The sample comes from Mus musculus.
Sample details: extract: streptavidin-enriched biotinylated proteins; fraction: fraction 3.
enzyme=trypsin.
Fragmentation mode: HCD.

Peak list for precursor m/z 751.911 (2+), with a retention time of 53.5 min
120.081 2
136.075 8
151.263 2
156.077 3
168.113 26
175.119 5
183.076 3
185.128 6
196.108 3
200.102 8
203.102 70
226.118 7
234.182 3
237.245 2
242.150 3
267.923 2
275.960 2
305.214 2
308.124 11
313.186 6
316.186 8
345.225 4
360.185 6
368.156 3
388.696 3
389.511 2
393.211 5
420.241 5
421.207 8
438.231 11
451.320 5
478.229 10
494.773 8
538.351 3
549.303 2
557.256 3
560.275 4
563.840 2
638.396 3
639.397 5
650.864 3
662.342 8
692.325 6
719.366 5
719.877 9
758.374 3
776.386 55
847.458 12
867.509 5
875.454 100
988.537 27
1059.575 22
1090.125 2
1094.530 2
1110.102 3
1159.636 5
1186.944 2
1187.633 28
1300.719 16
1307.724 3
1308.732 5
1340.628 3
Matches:
* [TMTpro]-NNEGGVIAQLPS, probability 0.99
Modifications: a TMTpro tag on the N-terminus
Monoisotopic mass: 1501.8061 Da
Bonds covered: 8 of 11
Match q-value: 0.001
Observed mass: 1501.807 Da
Peptide ends: one end was not made by the enzyme
Labelled peaks:
120.081 2 ?
136.075 8 ?
151.263 2 ?
156.077 3 ?
168.113 26 ?
175.119 5 ?
183.076 3 ?
185.128 6 internal-IA
196.108 3 ?
200.102 8 internal-AQ
203.102 70 y2
226.118 7 ?
234.182 3 ?
237.245 2 ?
242.150 3 internal-QL
267.923 2 ?
275.960 2 ?
305.214 2 whole tag
308.124 11 ?
313.186 6 internal-IAQ
316.186 8 y3
345.225 4 ?
360.185 6 ?
368.156 3 ?
388.696 3 ?
389.511 2 ?
393.211 5 ?
420.241 5 ?
421.207 8 ?
438.231 11 ?
451.320 5 ?
478.229 10 ?
494.773 8 ?
538.351 3 ?
549.303 2 ?
557.256 3 ?
560.275 4 ?
563.840 2 ?
638.396 3 ?
639.397 5 ?
650.864 3 ?
662.342 8 b3
692.325 6 ?
719.366 5 b4
719.877 9 ?
758.374 3 b5-H2O
776.386 55 b5
847.458 12 a6
867.509 5 ?
875.454 100 b6
988.537 27 b7
1059.575 22 b8
1090.125 2 ?
1094.530 2 ?
1110.102 3 ?
1159.636 5 a9
1186.944 2 ?
1187.633 28 b9
1300.719 16 b10
1307.724 3 ?
1308.732 5 ?
1340.628 3 ?